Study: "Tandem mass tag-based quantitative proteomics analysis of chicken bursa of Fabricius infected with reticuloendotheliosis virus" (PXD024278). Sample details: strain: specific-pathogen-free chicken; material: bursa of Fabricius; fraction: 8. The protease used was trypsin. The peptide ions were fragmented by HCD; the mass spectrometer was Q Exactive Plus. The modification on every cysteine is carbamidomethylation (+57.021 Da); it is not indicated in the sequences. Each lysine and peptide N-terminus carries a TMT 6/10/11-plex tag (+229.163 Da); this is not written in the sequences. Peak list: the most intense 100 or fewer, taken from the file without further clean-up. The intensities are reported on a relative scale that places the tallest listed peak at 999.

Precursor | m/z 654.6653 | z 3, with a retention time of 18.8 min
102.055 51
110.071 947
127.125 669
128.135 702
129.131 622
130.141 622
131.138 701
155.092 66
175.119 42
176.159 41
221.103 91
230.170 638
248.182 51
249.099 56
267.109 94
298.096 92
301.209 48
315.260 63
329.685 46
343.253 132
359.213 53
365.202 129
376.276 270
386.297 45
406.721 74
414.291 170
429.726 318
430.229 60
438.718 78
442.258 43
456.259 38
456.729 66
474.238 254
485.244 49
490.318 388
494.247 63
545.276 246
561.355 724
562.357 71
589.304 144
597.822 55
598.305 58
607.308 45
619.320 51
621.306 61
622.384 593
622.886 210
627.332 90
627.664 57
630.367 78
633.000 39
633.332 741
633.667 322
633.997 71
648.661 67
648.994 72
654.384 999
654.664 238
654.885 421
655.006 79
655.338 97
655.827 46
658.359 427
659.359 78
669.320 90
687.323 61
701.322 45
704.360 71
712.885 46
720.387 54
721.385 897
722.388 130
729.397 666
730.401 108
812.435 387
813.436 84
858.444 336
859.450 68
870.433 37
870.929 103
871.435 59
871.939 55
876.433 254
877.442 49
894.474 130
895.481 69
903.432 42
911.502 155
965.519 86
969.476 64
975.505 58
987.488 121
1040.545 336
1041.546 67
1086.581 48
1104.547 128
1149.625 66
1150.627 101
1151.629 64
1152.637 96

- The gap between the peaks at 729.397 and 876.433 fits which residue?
  The gap is 147.036, which matches methionine (M) with oxidation, residue mass 147.035.

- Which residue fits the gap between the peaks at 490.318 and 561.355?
  The gap amounts to 71.037; the matching residue is alanine (A) at residue mass 71.037.

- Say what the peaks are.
  110.071 immonium H, 721.385 y4, 633.332 prec-CH4SO 3+, 561.355 y3, 128.135 tag reporter, 131.138 tag reporter, 127.125 tag reporter, 729.397 b5, 230.170 tag ion, 129.131 tag reporter, 130.141 tag reporter, 658.359 b4, 490.318 y2, 812.435 b6-CH4SO, 1040.545 b8-CH4SO, 858.444 y5, 633.667 prec-CH4SO 3+ M+1, 429.726 y5 2+, 376.276 y1, 474.238 b2, 876.433 b6, 545.276 b3, 654.664 prec 3+, 911.502 b7-CH4SO, 722.388 y4 M+1, 1104.547 b8, 987.488 y6, 730.401 b5 M+1, 267.109 int EH, 298.096 int HC, 813.436 b6-CH4SO M+1, 630.367 a4, 659.359 b4 M+1, 648.994 prec-H2O 3+ M+1, 704.360 y4-NH3, 562.357 y3 M+1, 633.997 prec-CH4SO 3+ M+2, 859.450 y5 M+1, 648.661 prec-H2O 3+, 1041.546 b8-CH4SO M+1, 969.476 y6-H2O, 494.247 y6 2+, 621.306 b9 2+, 430.229 y5 2+ M+1, 975.505 b7, 249.099 int EH-H2O, 359.213 b1, 102.055 immonium E, 877.442 b6 M+1, 485.244 y6-H2O 2+, 701.322 b10 2+

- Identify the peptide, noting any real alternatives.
    EDALAM(ox)VEHCANK: very strong

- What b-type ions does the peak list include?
  b1, b2, b3, b4, b5, b6, b7, b8, b9 and b10.